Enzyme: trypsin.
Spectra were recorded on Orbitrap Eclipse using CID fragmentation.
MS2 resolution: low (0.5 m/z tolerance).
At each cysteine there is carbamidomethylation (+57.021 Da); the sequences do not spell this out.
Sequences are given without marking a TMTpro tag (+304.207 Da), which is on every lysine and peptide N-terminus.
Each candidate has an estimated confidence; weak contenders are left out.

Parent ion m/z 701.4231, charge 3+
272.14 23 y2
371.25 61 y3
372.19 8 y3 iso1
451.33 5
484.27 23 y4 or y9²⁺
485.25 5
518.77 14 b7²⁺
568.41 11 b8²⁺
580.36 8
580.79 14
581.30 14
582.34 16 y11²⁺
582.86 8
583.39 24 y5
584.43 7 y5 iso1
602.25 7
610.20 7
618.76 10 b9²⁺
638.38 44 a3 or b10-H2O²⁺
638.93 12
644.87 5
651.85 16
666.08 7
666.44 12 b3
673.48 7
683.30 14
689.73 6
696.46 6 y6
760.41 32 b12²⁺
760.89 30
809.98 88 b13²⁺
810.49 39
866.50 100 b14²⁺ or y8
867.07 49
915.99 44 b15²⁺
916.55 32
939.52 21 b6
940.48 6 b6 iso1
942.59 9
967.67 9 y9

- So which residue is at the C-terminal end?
  Residue: arginine (R).

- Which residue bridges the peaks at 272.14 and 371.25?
  The observed gap, 99.11, agrees with the residue mass of valine (V), 99.07.

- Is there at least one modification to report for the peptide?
  No, none.

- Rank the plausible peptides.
  VYVTGDPVTGLLVLVPR (confidence 99%)

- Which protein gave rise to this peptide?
  N-acetyltransferase domain-containing protein (KY5_1608c, A0A291Q554), residues 51 to 67.

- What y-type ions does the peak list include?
  y2, y3, y5, y6, y9 and y11.